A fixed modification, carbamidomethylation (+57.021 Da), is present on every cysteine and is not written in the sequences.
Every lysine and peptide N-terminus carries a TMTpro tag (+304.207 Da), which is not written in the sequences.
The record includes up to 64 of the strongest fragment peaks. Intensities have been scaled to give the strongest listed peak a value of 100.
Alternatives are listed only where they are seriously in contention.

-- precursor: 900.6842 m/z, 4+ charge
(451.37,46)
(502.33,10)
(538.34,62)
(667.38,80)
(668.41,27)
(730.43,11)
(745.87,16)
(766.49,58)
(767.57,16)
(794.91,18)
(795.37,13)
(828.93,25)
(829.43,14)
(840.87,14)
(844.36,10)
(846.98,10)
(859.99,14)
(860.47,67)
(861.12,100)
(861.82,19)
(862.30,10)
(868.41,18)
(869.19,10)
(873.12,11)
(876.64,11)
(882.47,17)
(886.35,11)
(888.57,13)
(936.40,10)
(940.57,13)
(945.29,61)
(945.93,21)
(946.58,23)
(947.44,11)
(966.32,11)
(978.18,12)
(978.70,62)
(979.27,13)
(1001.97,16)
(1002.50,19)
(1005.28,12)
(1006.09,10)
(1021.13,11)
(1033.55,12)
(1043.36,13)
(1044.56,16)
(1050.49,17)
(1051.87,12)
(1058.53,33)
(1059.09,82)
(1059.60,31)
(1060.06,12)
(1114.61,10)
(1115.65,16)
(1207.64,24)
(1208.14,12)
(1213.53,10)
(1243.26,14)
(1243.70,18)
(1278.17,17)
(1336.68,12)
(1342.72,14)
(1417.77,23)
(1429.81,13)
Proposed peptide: SHCLAEVEN[Deamidated]DEMPADLPSLAADYVESK 40%; or SHCLAEVENDEMPADLPSLAADYVESK picked at isotope +1 15%
Precursor neutral mass: 3598.708 Da
Peak labels for the first candidate:
861.12 → b12++
1059.09 → b16++
667.38 → y3
538.34 → y2
945.29 → b14++
766.49 → y4
451.37 → y1
668.41 → y3 iso1
1207.64 → b19++
1417.77 → b23++
1002.50 → b6 or b15++
1044.56 → y6
1115.65 → y7
767.57 → y4 iso1
1243.26 → b20++
795.37 → b11++
940.57 → y15++

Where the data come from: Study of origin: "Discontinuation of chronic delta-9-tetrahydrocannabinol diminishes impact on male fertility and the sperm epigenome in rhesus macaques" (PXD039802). The sample is from Macaca mulatta. Conditions of this sample: run type: fraction series; material: seminal fluid; mixed conditions: pre-THC, moderate THC, heavy THC and post-discontinuation samples plus pooled reference. The enzyme used for digestion was trypsin. Spectra from Orbitrap Fusion. Fragment tolerance: 0.5 m/z.